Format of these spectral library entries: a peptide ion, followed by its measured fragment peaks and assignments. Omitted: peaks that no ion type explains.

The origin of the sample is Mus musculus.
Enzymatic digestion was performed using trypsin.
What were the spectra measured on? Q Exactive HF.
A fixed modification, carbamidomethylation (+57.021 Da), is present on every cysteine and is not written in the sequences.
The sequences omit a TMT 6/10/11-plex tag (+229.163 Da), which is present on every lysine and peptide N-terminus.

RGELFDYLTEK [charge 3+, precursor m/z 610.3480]
102.056 ... 3 "imm. E"
120.081 ... 29 "imm. F"
136.076 ... 36 "imm. Y"
230.171 ... 32 "cleaved tag"
263.103 ... 3 "int. FD"
286.672 ... 21 "b3(2+)"
343.214 ... 4 "b4(2+)"
376.276 ... 38 "y1"
416.748 ... 8 "b5(2+)"
474.262 ... 100 "b6(2+)"
487.307 ... 5 "y2-18"
505.319 ... 24 "y2"
544.339 ... 4 "a3"
555.309 ... 21 "b3-17"
555.794 ... 7 "b7(2+)"
572.336 ... 8 "b3"
606.367 ... 42 "y3"
668.394 ... 13 "b4-17"
685.422 ... 5 "b4"
719.452 ... 11 "y4"
804.493 ... 3 "a5"
815.461 ... 3 "b5-17"
832.493 ... 4 "b5"
882.517 ... 5 "y5"
930.490 ... 15 "b6-17"
947.517 ... 42 "b6"
1110.579 ... 6 "b7"
Certainty: 99%

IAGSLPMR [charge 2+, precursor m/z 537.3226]
112.088 ... 7 "imm. R-17"
158.093 ... 12 "y1-17"
175.119 ... 58 "y1"
201.106 ... 24 "int. PM-28"
216.098 ... 6 "int. AGS"
229.101 ... 19 "int. PM"
230.171 ... 100 "cleaved tag"
289.133 ... 19 "y2-17"
315.260 ... 27 "a1"
343.255 ... 22 "b1"
386.186 ... 64 "y3-17"
403.212 ... 19 "y3"
414.293 ... 9 "b2"
471.313 ... 20 "b3"
516.298 ... 5 "y4"
530.351 ... 23 "a4"
540.335 ... 15 "b4-18"
558.346 ... 76 "b4"
643.435 ... 20 "a5"
653.421 ... 6 "b5-18"
660.350 ... 8 "y6"
671.431 ... 35 "b5"
731.388 ... 31 "y7"
Certainty: 99%

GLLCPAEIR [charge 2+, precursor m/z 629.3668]
102.056 ... 8 "imm. E"
133.044 ... 7 "imm. C(cam)"
158.093 ... 13 "y1-17"
175.119 ... 51 "y1"
230.171 ... 100 "cleaved tag"
271.177 ... 7 "y2-17"
287.192 ... 16 "b1"
288.204 ... 30 "y2"
298.140 ... 12 "int. PAE"
372.281 ... 8 "a2"
400.277 ... 19 "b2"
513.361 ... 21 "b3"
568.310 ... 6 "y5-17"
585.337 ... 10 "y5"
645.397 ... 9 "a4"
673.392 ... 28 "b4"
841.478 ... 7 "b6"
970.525 ... 7 "b7"
Certainty: 99%

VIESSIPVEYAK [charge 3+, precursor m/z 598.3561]
102.056 ... 15 "imm. E"
136.076 ... 29 "imm. Y"
169.134 ... 97 "int. PV-28"
197.129 ... 49 "int. PV"
201.124 ... 6 "int. SI"
229.119 ... 6 "int. VE"
230.171 ... 95 "cleaved tag"
301.244 ... 19 "a1"
326.171 ... 25 "int. PVE"
329.239 ... 47 "b1"
376.276 ... 100 "y1"
442.323 ... 38 "b2"
447.313 ... 87 "y2"
543.372 ... 7 "a3"
571.367 ... 47 "b3"
610.377 ... 63 "y3"
630.406 ... 8 "a4"
640.388 ... 19 "b4-18"
658.399 ... 51 "b4"
717.436 ... 33 "a5"
721.409 ... 13 "y4-18"
727.420 ... 77 "b5-18"
739.420 ... 55 "y4"
745.431 ... 84 "b5"
830.520 ... 13 "a6"
838.488 ... 16 "y5"
840.504 ... 18 "b6-18"
858.516 ... 18 "b6"
935.543 ... 17 "y6"
Certainty: 99%

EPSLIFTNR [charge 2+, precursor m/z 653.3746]
120.081 ... 27 "imm. F"
158.093 ... 7 "y1-17"
175.119 ... 25 "y1"
230.171 ... 100 "cleaved tag"
272.136 ... 8 "y2-17"
280.166 ... 9 "int. PSL-18"
298.177 ... 12 "int. PSL"
331.218 ... 34 "a1"
359.213 ... 34 "b1"
411.261 ... 6 "int. PSLI"
537.279 ... 5 "y4"
543.299 ... 9 "b3"
628.388 ... 9 "a4"
656.383 ... 29 "b4"
769.468 ... 17 "b5"
930.511 ... 5 "y8-17"
947.532 ... 43 "y8"
Certainty: 99%

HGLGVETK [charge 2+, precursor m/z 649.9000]
102.056 ... 2 "imm. E"
110.072 ... 10 "imm. H"
230.171 ... 100 "cleaved tag"
339.234 ... 9 "a1"
358.265 ... 4 "y1-18"
367.230 ... 17 "b1"
376.276 ... 26 "y1"
424.251 ... 12 "b2"
477.324 ... 17 "y2"
509.339 ... 8 "a3"
537.336 ... 7 "b3"
594.357 ... 11 "b4"
606.368 ... 12 "y3"
665.431 ... 4 "a5"
693.424 ... 5 "b5"
705.433 ... 4 "y4"
762.459 ... 15 "y5"
822.469 ... 5 "b6"
875.537 ... 5 "y6"
932.565 ... 24 "y7"
Certainty: 99%